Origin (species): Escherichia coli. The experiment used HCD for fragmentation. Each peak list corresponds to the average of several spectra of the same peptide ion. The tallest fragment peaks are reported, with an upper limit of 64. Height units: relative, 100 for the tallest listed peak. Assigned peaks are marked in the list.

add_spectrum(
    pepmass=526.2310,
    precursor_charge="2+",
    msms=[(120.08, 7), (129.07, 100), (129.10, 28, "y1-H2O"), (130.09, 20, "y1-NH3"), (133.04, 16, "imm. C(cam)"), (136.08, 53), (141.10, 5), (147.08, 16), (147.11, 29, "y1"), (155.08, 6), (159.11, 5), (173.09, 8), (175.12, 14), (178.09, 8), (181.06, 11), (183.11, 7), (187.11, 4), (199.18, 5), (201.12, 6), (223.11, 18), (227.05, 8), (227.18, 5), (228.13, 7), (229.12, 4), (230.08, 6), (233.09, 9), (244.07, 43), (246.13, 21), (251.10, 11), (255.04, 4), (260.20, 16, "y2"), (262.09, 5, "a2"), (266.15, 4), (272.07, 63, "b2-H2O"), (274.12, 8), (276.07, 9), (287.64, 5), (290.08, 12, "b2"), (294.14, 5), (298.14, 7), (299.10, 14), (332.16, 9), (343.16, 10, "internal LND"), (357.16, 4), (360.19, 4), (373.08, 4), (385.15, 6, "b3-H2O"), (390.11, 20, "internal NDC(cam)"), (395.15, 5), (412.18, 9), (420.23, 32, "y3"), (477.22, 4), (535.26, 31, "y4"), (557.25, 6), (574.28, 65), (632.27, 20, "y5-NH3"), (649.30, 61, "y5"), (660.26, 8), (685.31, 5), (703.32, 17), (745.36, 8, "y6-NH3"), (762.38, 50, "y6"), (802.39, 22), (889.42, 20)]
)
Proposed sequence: EC(cam)LNDC(cam)LK 0.99
Elemental formula: C41H70N12O16S2
Calculated monoisotopic mass: 1050.4474 Da
Residues the ladder does not order: E1-C2